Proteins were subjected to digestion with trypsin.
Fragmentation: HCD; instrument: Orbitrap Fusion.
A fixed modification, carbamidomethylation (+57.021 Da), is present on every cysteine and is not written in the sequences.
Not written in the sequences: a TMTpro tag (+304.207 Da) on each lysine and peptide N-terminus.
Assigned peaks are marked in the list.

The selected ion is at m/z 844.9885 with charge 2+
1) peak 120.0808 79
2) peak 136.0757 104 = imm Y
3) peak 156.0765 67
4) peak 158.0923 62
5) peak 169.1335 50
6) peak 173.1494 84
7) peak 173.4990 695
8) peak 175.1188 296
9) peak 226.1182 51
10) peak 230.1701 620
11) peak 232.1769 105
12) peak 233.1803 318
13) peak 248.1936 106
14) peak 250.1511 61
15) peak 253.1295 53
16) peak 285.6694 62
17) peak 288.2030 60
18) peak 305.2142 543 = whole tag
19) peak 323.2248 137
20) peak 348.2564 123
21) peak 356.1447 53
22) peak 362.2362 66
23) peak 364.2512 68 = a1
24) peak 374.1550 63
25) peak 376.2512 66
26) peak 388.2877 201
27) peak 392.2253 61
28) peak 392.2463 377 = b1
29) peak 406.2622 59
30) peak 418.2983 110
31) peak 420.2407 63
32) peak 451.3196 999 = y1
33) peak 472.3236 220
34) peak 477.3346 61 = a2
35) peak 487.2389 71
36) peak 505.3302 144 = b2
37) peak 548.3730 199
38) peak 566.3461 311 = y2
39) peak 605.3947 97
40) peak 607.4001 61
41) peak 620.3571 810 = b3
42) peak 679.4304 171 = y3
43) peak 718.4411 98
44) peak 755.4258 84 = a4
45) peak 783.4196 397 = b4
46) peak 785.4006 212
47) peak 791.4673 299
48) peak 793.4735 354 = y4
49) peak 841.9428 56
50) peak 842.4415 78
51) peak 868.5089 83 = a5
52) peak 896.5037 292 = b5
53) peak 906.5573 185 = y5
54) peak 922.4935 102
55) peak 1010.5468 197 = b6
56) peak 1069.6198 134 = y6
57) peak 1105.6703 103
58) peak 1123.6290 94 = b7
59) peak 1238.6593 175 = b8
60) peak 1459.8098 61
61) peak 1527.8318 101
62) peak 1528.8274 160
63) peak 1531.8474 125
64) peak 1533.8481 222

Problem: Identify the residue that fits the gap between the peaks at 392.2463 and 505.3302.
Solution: The observed gap, 113.0839, agrees with the residue mass of leucine or isoleucine (L/I), 113.0841.

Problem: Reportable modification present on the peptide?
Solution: None.

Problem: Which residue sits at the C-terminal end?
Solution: Lysine, written K.

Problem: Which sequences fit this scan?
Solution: SLDYLNLDK
Assignment confidence: firm
Competing matches: none

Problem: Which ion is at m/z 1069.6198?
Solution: You are looking at y6 at m/z 1069.6198, which corresponds to the last 6 residues (YLNLDK), charge 1+.

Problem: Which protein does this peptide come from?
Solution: Macrophage immunometabolism regulator (Macir, A6JR86), residues 167 to 175.